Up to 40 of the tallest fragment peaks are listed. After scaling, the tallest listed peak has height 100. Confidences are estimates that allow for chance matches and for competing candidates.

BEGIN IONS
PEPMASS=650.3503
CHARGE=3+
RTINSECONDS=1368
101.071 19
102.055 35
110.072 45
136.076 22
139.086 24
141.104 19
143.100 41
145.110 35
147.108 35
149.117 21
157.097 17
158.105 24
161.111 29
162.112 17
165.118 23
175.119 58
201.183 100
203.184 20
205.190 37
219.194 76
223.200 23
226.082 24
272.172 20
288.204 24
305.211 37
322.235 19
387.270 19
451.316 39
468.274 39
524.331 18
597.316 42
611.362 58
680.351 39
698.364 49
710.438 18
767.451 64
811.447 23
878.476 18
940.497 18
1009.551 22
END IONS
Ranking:
1) [+304.2054]-YETLENQGVSHVLR - 0.99
Modifications: an iTRAQ 8-plex tag on the N-terminus
Precursor error: -1.5 ppm
Matched intensity: 52%
Bond coverage: 12 of 13
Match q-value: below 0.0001
Protein's organism: Acanthochromis polyacanthus
Observed mass: 1948.029 Da
Residues the ladder does not order: N6-Q7
Fragment ions: imm(Q) 101.071 | imm(E) 102.055 | imm(H) 110.072 | imm(Y) 136.076 | int(GV) 157.097 | y1 175.119 | y2 288.204 | cleaved tag 305.211 | y3 387.270 | b1 468.274 | y4 524.331 | b2 597.316 | y5 611.362 | b3-H2O 680.351 | b3 698.364 | y6 710.438 | y7 767.451 | b4 811.447 | y8-NH3 878.476 | b5 940.497 | y9 1009.551

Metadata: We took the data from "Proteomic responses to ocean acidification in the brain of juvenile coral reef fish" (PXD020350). Organism of origin: Acanthochromis polyacanthus. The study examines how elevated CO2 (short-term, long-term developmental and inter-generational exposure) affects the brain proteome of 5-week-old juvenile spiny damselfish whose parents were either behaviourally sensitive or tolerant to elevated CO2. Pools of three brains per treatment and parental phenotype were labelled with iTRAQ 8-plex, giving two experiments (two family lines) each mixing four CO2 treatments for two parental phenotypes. Recorded for this sample: material: whole brain; time: juvenile, 5 weeks old; extract: protein, tryptic peptides, SCX fractionated; mixed channels: control and elevated CO2 (short-term, long-term, inter-generational) for sensitive and tolerant parental phenotypes. Peptides were generated by digestion with trypsin. These spectra were measured on Q Exactive HF.